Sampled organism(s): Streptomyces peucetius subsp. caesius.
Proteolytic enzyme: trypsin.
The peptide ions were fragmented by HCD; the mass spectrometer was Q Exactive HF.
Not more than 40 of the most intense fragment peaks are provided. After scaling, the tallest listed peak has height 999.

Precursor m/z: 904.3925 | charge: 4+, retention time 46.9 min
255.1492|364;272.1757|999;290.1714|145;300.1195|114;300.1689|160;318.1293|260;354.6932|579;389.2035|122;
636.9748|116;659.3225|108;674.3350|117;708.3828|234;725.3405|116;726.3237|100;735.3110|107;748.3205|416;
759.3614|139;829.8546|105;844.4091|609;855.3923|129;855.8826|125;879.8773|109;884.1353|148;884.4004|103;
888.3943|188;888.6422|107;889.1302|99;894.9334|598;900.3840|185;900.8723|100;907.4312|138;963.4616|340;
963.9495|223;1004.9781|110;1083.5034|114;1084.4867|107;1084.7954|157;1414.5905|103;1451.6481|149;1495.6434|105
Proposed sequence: WISSNHYDC[Carbamidomethyl]SYEM[Oxidation]HTGLAEMYVTDERFTR (90%)
Modified residues: carbamidomethylation on C9 and oxidation on M13
Molecular formula: C156H224N42O52S3
Calculated mass: 3613.5337 Da
Precursor mass error: +2.0 ppm
Intensity explained: 52%
Bond coverage: 10 of 28
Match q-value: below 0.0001
Measured neutral mass: 3613.541 Da
Interpreted peaks: a2 (272.1757) | y14 2+ (844.4091) | y15 2+ (894.9334) | y5 2+ (354.6932) | y16 2+ (963.4616) | y5 (708.3828) | b7 (888.3943) | b2 (300.1689) | y4 2+ (290.1714) | y12 2+ (759.3614) | y7-NH3 (907.4312) | b6 (725.3405) | y10 2+ (659.3225)